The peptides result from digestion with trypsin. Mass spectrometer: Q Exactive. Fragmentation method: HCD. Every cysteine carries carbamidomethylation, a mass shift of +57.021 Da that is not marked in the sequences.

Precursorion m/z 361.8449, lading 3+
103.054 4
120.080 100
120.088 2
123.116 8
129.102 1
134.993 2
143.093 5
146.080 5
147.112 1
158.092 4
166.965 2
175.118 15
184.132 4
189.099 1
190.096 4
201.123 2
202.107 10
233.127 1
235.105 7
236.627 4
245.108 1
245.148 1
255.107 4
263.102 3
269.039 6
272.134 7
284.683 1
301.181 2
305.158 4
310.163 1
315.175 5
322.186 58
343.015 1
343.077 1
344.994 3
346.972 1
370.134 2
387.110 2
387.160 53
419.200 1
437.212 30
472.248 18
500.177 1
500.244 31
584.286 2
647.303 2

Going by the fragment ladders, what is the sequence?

From precursor m/z 361.8449 and charge 3+, the neutral mass comes to 1082.513 Da.

Start at 19.018 (water plus a proton) and follow the y series from the C-terminus:
y1 175.118: +156.100 = R
y2 322.186: +147.068 = F
y3 437.212: +115.026 = D
y4 584.286: +147.074 = F
Spacing between the final y ion and MH+: 499.23 = a gap, left open

The b series is read from the N-terminus and starts from a proton (1.007):
b2 272.134: +271.127 = a mass that would fit D + R
b3 387.160: +115.026 = D
b4 500.244: +113.084 = L/I

So far the sequence reads [271.127]DLFDFR, with masses in place of the unread parts. L is written for L/I.

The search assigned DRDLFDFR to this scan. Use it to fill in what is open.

Gap 271.127 -> DR (271.128)
Its calculated mass is 1082.515 Da, and the precursor gives 1082.513.

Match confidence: firm, 99%
Annotation: 120.080 (immonium F) | 158.092 (y_1-NH3) | 175.118 (y_1) | 233.127 (y_5^3) | 235.105 (internal FD-CO) | 255.107 (b_2-NH3) | 263.102 (internal FD) | 272.134 (b_2) | 305.158 (y_2-NH3) | 322.186 (y_2) | 370.134 (b_3-NH3) | 387.160 (b_3) | 419.200 (y_3-H2O) | 437.212 (y_3) | 472.248 (a_4) | 500.244 (b_4) | 584.286 (y_4)